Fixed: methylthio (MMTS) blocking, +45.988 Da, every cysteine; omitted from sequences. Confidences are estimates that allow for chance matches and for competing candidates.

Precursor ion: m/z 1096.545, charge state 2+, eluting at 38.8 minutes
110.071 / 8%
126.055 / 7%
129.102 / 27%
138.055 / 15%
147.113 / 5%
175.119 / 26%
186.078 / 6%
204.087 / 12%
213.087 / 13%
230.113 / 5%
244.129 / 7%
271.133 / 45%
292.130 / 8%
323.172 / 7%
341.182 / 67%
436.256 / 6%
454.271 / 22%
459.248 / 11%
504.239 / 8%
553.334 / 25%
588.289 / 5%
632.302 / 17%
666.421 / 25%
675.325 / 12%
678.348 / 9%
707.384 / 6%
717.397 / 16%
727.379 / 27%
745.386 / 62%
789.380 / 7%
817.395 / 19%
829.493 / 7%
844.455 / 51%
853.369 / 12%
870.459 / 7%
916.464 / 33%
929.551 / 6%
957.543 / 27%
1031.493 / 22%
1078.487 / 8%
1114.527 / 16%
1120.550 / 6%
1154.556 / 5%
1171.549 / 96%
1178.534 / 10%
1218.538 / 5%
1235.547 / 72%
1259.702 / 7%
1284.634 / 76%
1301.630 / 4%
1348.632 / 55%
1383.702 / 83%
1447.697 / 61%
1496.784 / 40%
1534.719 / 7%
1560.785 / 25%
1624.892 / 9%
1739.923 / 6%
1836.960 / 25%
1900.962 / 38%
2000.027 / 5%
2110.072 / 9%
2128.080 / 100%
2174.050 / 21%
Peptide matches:
* AGYPDKIVIGM[Oxidation]DVAASEFHR | 0.99
PTMs: oxidation on M11; Matched intensity: 73%; Residues whose order the peaks leave open: A1-Y3, P4-K6, F18-H19
Peak assignments: 1171.549: y11-CH4SO; 1383.702: y13-CH4SO; 1284.634: y12-CH4SO; 1235.547: y11; 341.182: internal PDK; 745.386: b7; 1447.697: y13; 1348.632: y12; 844.455: b8; 1496.784: y14-CH4SO; 1900.962: y17; 916.464: y8; 957.543: b9; 727.379: b7-H2O; 175.119: y1; 1560.785: y14; 666.421: internal PDKIVI; 1836.960: y17-CH4SO; 553.334: internal PDKIV; 1031.493: y9; 817.395: y7; 632.302: b6; 1114.527: y10-CH4SO; 717.397: a7; 675.325: y5; 459.248: y3; 1178.534: y10; 1624.892: y15-CH4SO; 292.130: b3; 110.071: immonium H; 929.551: a9; 2000.027: y18-CH4SO; 230.113: internal AAS; 588.289: y4; 1218.538: y11-NH3

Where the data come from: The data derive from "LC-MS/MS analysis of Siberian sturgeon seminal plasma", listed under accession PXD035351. Species of origin: Acipenser baerii. The sample: material: seminal plasma; treatment: LH-RH injection. enzyme=trypsin. The mass spectrometer used for acquisition was Orbitrap Exploris 480.